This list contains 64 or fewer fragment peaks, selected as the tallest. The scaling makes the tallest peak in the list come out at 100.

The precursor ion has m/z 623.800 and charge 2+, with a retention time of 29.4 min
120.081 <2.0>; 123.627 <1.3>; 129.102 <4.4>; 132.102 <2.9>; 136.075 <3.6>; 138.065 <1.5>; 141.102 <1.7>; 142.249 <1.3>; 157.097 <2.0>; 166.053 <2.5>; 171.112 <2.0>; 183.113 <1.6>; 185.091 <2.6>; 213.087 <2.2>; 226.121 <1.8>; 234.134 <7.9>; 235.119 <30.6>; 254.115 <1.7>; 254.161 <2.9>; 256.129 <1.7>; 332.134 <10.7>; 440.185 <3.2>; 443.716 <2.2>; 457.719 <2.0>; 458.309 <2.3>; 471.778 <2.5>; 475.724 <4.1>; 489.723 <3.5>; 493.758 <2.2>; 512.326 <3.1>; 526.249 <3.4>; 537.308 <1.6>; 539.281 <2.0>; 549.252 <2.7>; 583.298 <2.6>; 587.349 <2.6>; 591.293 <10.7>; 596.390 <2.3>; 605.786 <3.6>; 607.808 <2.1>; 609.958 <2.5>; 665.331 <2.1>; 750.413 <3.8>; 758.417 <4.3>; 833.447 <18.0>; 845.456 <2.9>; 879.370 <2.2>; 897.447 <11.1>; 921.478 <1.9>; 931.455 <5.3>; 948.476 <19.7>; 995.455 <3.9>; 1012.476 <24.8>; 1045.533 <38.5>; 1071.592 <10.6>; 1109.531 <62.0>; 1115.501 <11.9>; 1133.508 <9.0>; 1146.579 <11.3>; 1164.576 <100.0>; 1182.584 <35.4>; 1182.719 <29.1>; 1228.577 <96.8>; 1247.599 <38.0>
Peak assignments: {"132.102": "y1+", "136.075": "imm. Y", "235.119": "b2+", "332.134": "b3-H2O+", "458.309": "y4+", "587.349": "y5+", "750.413": "y6+", "833.447": "y7-CH4SO+", "897.447": "y7+", "948.476": "y8-CH4SO+", "995.455": "y8-NH3+", "1012.476": "y8+", "1045.533": "y9-CH4SO+", "1109.531": "y9+", "1115.501": "b9+"}
Putative IDs: {"HPDM[Oxidation]YERAVL": "99%"}
PTMs: oxidation on M4; Cleavages seen: 7 of 9; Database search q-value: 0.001; Neutral mass: 1245.585 Da; Residues the ladder does not order: R7-V9

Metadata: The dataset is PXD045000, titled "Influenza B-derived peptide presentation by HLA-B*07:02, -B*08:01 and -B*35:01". Organism of origin: Homo sapiens. Experimental condition: strain: C1R.B*07:02; material: B-lymphoblastoid cells; genotype: transfected with HLA-B*07:02; treatment: uninfected; extract: HLA class I peptides immunopurified with W6/32 antibody; fraction: pool 6. Digestion: none; peptides measured without protease treatment. Recorded on Q Exactive.